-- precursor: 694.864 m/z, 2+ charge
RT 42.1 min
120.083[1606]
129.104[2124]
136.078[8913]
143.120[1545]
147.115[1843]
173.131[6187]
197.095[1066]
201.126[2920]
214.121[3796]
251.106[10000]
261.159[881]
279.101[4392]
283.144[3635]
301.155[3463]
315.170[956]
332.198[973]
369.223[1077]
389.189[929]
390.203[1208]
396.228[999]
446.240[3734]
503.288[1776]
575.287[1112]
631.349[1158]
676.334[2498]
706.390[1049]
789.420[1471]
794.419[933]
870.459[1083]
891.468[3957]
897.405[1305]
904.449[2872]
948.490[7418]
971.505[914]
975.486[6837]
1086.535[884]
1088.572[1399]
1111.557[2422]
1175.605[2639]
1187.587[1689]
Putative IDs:
  VNSIADLTNEANK - 0.99
PTMs: none; Chemical formula: C57H97N17O23; Share of listed intensity explained: 36%; Cleavages seen: 10 of 12; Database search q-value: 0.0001; Residues the ladder does not order: V1-N2, N9-E10
Peak identities:
120.083[1606] <unassigned>
129.104[2124] <y1-H2O>
136.078[8913] <unassigned>
143.120[1545] <unassigned>
147.115[1843] <y1>
173.131[6187] <unassigned>
197.095[1066] <b2-NH3>
201.126[2920] <unassigned>
214.121[3796] <b2>
251.106[10000] <unassigned>
261.159[881] <y2>
279.101[4392] <unassigned>
283.144[3635] <b3-H2O>
301.155[3463] <b3>
315.170[956] <y3-NH3>
332.198[973] <y3>
369.223[1077] <unassigned>
389.189[929] <unassigned>
390.203[1208] <unassigned>
396.228[999] <b4-H2O>
446.240[3734] <unassigned>
503.288[1776] <unassigned>
575.287[1112] <y5>
631.349[1158] <unassigned>
676.334[2498] <y6>
706.390[1049] <unassigned>
789.420[1471] <y7>
794.419[933] <unassigned>
870.459[1083] <unassigned>
891.468[3957] <unassigned>
897.405[1305] <unassigned>
904.449[2872] <y8>
948.490[7418] <unassigned>
971.505[914] <unassigned>
975.486[6837] <y9>
1086.535[884] <unassigned>
1088.572[1399] <y10>
1111.557[2422] <unassigned>
1175.605[2639] <y11>
1187.587[1689] <unassigned>
Another precursor seems to contribute: DYYGPYQIQDK [z=2] - b2 279.10, y3 390.20, y4 503.29, y5 631.35, y6 794.42, y7 891.47, y8 948.49, y9 1111.56

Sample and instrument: Sample conditions: material: bacterial cells; medium: meat simulation medium; time: exponential growth phase. The protease here was trypsin. The measurements used Q Exactive HF-X as the mass spectrometer and HCD for fragmentation.